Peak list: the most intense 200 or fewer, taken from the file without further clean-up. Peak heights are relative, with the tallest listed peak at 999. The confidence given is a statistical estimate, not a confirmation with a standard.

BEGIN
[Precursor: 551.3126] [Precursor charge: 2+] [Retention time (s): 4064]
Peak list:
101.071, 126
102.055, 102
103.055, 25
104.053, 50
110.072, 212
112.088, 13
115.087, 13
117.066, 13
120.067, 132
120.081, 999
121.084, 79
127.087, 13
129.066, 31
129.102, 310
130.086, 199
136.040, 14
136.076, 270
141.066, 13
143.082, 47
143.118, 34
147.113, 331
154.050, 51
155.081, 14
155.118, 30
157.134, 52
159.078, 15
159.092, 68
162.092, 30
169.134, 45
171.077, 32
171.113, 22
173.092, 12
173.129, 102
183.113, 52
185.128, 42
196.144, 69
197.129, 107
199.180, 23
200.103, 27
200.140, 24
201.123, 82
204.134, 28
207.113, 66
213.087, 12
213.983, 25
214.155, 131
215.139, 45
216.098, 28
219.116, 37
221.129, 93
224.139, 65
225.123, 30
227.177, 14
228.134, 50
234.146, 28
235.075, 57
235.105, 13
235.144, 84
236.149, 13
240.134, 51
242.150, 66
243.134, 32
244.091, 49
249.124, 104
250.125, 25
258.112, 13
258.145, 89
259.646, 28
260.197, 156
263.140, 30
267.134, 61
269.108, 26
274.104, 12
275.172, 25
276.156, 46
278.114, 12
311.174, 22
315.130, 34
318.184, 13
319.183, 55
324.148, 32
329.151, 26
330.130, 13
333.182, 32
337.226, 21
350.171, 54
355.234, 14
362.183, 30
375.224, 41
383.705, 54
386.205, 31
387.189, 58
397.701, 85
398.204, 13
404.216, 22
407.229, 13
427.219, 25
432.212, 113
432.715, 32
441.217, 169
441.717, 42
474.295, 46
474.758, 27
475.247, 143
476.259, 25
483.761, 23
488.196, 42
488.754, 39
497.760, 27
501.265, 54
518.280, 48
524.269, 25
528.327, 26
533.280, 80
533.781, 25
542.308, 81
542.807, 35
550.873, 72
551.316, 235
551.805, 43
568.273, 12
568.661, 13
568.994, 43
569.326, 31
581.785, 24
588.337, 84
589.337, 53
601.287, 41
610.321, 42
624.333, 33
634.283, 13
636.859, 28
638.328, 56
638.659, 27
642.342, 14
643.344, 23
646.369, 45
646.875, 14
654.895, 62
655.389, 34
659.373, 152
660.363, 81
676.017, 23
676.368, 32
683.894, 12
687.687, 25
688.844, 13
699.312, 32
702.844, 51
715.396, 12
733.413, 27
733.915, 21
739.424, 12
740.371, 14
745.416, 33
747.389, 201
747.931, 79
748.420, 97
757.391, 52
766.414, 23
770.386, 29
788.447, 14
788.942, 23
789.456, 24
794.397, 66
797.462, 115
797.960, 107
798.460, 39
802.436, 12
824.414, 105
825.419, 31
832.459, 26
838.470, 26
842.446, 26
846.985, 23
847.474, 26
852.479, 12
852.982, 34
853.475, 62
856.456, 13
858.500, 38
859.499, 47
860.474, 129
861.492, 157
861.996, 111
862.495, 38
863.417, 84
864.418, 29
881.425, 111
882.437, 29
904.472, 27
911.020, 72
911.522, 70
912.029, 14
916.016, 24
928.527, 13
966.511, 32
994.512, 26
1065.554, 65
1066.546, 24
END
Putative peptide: QLLSADVDIK
Confidence: near certain
Could also be: nothing close
Elemental formula: C48H84N12O17; Error: +2.6 ppm; Cleavages seen: 7 of 9; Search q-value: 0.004; From protein: Vesicle-fusing ATPase (Nsf, P46460); Residues: 418-427; Measured neutral mass: 1100.611 Da; Cleavage: one end was not made by the enzyme; Residues whose order the peaks leave open: Q1-L2, A5-D6
Fragment assignments:
147.113	y1
260.197	y2
375.224	y3
474.295	y4
660.363	y6
747.389	y7
860.474	y8
242.150	b2
355.234	b3
129.102	y1-H2O
130.086	y1-NH3
642.342	y6-H2O
224.139	b2-H2O
225.123	b2-NH3
337.226	b3-H2O
610.321	b6-H2O
824.414	b8-H2O
101.071	a1
214.155	a2
542.308	precursor-H2O^2
551.316	precursor^2
274.104	internal SAD
330.130	internal DVD
387.189	internal LSAD
542.807	precursor-H2O^2 iso1
825.419	b8-H2O iso1

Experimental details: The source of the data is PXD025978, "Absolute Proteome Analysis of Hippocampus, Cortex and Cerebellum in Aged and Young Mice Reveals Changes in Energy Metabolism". The sample material stems from Mus musculus. Experimental condition: strain: C57BL/10J; extract: SDS lysate, MED FASP LysC and trypsin digest. The proteins were cleaved with trypsin. Acquisition details: instrument Q Exactive HF, fragmentation HCD.